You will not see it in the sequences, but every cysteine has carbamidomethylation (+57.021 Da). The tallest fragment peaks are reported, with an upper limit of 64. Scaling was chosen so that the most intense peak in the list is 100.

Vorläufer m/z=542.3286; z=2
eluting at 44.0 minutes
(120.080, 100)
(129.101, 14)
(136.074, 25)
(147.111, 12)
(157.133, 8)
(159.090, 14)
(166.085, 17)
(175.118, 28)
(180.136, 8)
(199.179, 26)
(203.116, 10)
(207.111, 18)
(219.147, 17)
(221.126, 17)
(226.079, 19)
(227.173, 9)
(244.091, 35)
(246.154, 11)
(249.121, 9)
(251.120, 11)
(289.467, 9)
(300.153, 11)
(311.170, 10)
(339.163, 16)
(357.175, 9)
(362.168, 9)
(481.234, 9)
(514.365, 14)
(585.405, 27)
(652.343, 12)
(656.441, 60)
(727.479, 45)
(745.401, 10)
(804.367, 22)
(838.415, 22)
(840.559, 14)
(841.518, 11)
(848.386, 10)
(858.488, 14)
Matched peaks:
| m/z | ion |
|---|---|
| 175.12 | y1 +R |
| 514.37 | y4 +ILI |
| 585.41 | y5 +A |
| 656.44 | y6 +A |
| 727.48 | y7 +A |
| 840.56 | y8 +L |
| 244.09 | b2 +EN |
| 357.18 | b3 +L |
| 226.08 | b2-H2O |
| 339.16 | b3-H2O |
| 481.23 | b5-H2O |
ID: ENLAAAILIR (99%)
Formula: C48H86N14O14
Precursor error: -2.0 ppm
Matched intensity: 37%
Observed mass: 1082.643 Da

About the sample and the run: Cleaved with trypsin. Instrument: Orbitrap Exploris 480; fragmentation: HCD.